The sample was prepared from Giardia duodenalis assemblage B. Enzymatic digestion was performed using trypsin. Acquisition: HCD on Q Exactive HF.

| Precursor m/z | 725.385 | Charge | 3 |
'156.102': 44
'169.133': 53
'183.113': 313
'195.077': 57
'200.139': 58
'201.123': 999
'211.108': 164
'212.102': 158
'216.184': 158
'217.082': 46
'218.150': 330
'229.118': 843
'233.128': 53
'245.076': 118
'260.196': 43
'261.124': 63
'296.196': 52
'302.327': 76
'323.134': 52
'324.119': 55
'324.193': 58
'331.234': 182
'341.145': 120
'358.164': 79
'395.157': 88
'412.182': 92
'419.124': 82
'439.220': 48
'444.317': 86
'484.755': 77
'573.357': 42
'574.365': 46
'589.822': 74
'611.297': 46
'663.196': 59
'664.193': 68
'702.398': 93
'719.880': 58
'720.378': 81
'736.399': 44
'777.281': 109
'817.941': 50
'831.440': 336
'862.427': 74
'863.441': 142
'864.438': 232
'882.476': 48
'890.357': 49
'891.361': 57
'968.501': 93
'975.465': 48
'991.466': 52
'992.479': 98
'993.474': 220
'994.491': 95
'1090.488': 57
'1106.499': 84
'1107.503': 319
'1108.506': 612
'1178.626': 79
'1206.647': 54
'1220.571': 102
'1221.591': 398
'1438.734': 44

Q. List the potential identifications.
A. NPEAKPVPYPIHPSNC[Carbamidomethyl]IIK
Certainty: near certain

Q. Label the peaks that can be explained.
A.
b2-NH3: 195.077
b2: 212.102
y2: 260.196
b3-H2O: 323.134
b3-NH3: 324.119
b3: 341.145
b4-NH3: 395.157
b4: 412.182
y8++: 484.755
y10++: 589.822
y12++: 719.880
y12++ M+1: 720.378
b7: 736.399
y14++: 817.941
y7: 831.440
y8: 968.501
y10: 1178.626
b11: 1206.647
y12: 1438.734
Probably co-isolated: EVIDEC[Carbamidomethyl]EEIIAK [z=2] - y2 218.150, b2 229.118, y3 331.234, y4 444.317, y5 573.357, y6 702.398, y9 1106.499